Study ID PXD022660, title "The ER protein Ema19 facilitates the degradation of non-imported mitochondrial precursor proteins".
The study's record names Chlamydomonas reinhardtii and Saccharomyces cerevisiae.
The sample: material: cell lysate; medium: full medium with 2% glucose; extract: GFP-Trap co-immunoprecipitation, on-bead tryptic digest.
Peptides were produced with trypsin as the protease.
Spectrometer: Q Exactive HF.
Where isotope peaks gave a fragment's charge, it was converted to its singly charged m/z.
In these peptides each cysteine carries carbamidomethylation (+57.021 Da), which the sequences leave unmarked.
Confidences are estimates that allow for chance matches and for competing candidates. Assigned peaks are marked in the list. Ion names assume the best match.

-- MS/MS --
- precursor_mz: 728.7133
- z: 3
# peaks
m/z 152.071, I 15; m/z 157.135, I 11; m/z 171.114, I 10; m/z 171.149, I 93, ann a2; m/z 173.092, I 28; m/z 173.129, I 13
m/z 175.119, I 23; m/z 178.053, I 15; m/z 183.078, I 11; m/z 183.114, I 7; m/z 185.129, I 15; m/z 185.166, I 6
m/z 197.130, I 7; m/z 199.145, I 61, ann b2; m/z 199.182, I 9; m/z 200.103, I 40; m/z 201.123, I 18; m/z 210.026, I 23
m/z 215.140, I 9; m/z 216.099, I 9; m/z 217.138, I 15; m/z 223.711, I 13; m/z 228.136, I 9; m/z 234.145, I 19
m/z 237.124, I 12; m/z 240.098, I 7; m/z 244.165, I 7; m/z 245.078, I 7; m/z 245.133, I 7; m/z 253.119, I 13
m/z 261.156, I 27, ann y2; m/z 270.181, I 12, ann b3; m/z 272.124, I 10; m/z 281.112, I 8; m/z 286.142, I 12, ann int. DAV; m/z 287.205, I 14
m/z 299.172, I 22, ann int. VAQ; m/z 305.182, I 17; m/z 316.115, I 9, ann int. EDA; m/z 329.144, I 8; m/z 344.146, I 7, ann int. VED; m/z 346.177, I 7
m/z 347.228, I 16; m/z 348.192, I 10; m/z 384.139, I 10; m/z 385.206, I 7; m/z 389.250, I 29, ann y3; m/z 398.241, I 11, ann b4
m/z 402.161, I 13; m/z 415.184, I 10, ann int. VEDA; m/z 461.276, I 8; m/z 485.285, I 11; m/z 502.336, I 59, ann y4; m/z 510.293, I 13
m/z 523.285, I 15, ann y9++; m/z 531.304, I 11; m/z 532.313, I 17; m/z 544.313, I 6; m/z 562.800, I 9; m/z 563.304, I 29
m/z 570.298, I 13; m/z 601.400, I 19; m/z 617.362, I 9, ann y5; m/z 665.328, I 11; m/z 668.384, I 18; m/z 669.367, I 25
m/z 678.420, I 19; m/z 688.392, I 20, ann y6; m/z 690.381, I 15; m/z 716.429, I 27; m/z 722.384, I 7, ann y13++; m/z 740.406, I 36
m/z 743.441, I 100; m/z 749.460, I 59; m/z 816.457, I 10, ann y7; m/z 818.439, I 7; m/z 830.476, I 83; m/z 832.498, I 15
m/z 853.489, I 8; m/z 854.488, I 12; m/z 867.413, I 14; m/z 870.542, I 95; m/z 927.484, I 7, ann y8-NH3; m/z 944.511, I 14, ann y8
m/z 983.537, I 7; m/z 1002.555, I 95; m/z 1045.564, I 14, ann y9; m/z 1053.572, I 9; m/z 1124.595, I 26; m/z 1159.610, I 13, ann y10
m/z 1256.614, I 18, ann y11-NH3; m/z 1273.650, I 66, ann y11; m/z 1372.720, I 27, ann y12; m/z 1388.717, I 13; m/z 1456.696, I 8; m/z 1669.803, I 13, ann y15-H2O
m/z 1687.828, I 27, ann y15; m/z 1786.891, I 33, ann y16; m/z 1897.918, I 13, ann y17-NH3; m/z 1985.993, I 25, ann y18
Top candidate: VVAQVEDAVNNTQQADLKNK
Chance of being right: 0.99
Modifications: none; Calculated mass: 2183.1182 Da; Precursor error: -0.1 ppm; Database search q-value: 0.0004; Source protein: Eukaryotic translation initiation factor 3 subunit C (NIP1, P32497); Protein positions: 170-189; Species: Saccharomyces cerevisiae; Neutral mass: 2183.118 Da